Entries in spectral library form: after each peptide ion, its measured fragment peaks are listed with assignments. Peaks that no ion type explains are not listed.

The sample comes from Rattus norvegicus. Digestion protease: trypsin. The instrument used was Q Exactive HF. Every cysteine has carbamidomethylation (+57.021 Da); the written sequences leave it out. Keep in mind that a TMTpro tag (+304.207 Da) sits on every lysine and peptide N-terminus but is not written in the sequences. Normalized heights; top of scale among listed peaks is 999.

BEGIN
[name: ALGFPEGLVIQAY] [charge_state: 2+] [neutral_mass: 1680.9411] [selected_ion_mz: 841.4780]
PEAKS
- {120.081, 37} imm(F)
- {136.076, 42} imm(Y)
- {172.108, 26} int. QA-CO
- {182.081, 97} y1+
- {185.165, 40} int. LV-CO
- {199.108, 16} int. PE-CO
- {200.103, 40} int. QA
- {213.160, 29} int. LV
- {227.103, 90} int. PE
- {242.150, 105} int. IQ
- {284.124, 293} int. PEG
- {313.187, 36} int. IQA
- {341.218, 22} int. VIQ
- {348.257, 43} a1+
- {363.166, 84} y3-H2O+
- {376.251, 73} b1+
- {381.177, 20} y3+
- {397.208, 49} int. PEGL
- {489.335, 77} b2+
- {496.276, 33} int. PEGLV
- {546.357, 151} b3+
- {665.430, 128} a4+
- {693.425, 999} b4+
- {790.478, 55} b5+
- {919.520, 176} b6+
- {976.542, 877} b7+
- {1061.631, 74} a8+
- {1089.626, 377} b8+
- {1188.694, 165} b9+
- {1301.779, 37} b10+
END
Confidence: 0.99

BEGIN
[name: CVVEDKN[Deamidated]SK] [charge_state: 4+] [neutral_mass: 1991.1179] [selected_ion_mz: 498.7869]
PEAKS
- {305.215, 316} cleaved tag
- {437.250, 79} a1+
- {451.320, 396} y1+
- {465.245, 960} b1+
- {536.319, 248} a2+
- {538.352, 275} y2+
- {548.338, 129} int. DK
- {564.313, 999} b2+
- {653.379, 310} y3+
- {663.383, 210} b3+
- {677.379, 115} int. EDK
- {792.407, 90} int. EDKN[Deamidated]
- {1085.681, 189} y4+
- {1200.709, 240} y5+
- {1311.741, 154} y6-H2O+
- {1329.751, 453} y6+
- {1339.752, 62} b6+
- {1428.821, 57} y7+
END
Confidence: 0.99

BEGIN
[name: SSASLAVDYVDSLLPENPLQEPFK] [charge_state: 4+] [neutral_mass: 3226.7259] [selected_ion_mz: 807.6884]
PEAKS
- {120.081, 95} imm(F)
- {136.076, 301} imm(Y)
- {227.103, 65} int. PE
- {251.103, 40} int. DY-CO
- {279.098, 45} int. DY
- {286.140, 75} int. AVD
- {339.203, 70} int. PLQ
- {341.146, 231} int. PEN
- {378.166, 61} int. VDY
- {438.198, 40} int. PENP
- {451.320, 281} y1+
- {468.246, 66} int. PLQE
- {550.316, 67} b3+
- {551.283, 64} int. PENPL
- {598.389, 144} y2+
- {619.337, 129} b4-H2O+
- {637.348, 209} b4+
- {679.340, 72} int. PENPLQ
- {695.442, 999} y3+
- {732.421, 187} b5-H2O+
- {750.432, 401} b5+
- {821.469, 894} b6+
- {824.484, 223} y4+
- {920.537, 477} b7+
- {935.516, 73} y5-NH3+
- {952.543, 144} y5+
- {1035.564, 642} b8+
- {1162.680, 209} y7+
- {1198.628, 254} b9+
- {1297.698, 125} b10+
- {1481.747, 57} b12-H2O+
- {1485.796, 43} y10-NH3+
- {1499.757, 44} b12+
- {1502.817, 194} y10+
- {1615.904, 106} y11+
END
Confidence: 0.99

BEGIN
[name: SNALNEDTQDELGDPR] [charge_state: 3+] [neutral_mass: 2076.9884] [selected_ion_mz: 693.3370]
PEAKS
- {175.119, 91} y1+
- {216.098, 21} int. NE-CO
- {217.082, 19} int. DT
- {226.082, 28} int. NE-H2O
- {227.066, 20} int. ED-H2O
- {228.134, 17} int. LN
- {244.093, 50} int. NE
- {245.077, 20} int. ED
- {254.161, 16} y2-H2O+
- {255.145, 45} y2-NH3+
- {272.172, 999} y2+
- {305.214, 20} cleaved tag
- {345.140, 17} int. DTQ
- {359.120, 19} int. NED
- {392.246, 30} b1+
- {444.220, 31} y4+
- {506.289, 159} b2+
- {549.331, 78} a3+
- {557.305, 32} y5+
- {577.326, 498} b3+
- {662.416, 46} a4+
- {686.347, 47} y6+
- {690.411, 270} b4+
- {801.373, 97} y7+
- {804.451, 115} b5+
- {929.431, 43} y8+
- {933.495, 81} b6+
- {1030.479, 38} y9+
- {1048.522, 68} b7+
- {1132.546, 18} b8-NH3+
- {1145.506, 40} y10+
- {1149.570, 29} b8+
- {1388.592, 18} y12+
END
Confidence: 0.99